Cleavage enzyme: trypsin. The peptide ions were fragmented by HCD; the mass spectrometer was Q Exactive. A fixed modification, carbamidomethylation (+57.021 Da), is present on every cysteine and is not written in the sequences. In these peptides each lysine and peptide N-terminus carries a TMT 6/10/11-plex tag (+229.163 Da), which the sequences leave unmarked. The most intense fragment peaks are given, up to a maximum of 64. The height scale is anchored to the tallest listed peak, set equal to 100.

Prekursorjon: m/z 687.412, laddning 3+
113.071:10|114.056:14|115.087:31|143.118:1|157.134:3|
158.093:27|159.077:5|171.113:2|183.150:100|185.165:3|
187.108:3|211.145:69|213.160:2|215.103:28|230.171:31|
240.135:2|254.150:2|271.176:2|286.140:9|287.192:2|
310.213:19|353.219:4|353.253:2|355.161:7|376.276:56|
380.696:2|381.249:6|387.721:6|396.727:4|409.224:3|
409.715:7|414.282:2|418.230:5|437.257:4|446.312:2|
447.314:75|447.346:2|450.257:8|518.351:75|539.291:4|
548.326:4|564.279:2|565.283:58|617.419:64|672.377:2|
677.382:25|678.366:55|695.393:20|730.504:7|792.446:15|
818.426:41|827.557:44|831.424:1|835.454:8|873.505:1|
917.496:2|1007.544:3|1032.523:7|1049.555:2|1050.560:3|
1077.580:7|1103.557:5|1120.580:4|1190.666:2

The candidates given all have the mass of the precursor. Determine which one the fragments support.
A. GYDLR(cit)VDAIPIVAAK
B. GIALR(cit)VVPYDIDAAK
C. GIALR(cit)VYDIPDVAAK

GYDLR(cit)VDAIPIVAAK, listed as A. Match counts for b and y ions: 15 for A, 4 for B and 5 for C.

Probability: 0.90
Labelled peaks: 143.118 is internal-VA-CO, 171.113 is internal-VA, 183.150 is internal-IP-CO, 185.165 is internal-IV-CO, 187.108 is internal-VD-CO, 211.145 is internal-IP, 213.160 is internal-IV, 215.103 is internal-VD, 230.171 is tag ion, 271.176 is internal-LR(cit), 286.140 is internal-VDA, 287.192 is b1, 310.213 is internal-PIV, 376.276 is y1, 381.249 is internal-PIVA, 409.224 is b5-H2O^2+, 409.715 is b5-NH3^2+, 414.282 is y6^2+, 418.230 is b5^2+, 447.314 is y2, 450.257 is b2, 518.351 is y3, 565.283 is b3, 617.419 is y4, 678.366 is b4, 730.504 is y5, 818.426 is b5-NH3, 827.557 is y6, 835.454 is b5, 917.496 is b6-NH3, 1032.523 is b7-NH3, 1049.555 is b7, 1103.557 is b8-NH3, 1120.580 is b8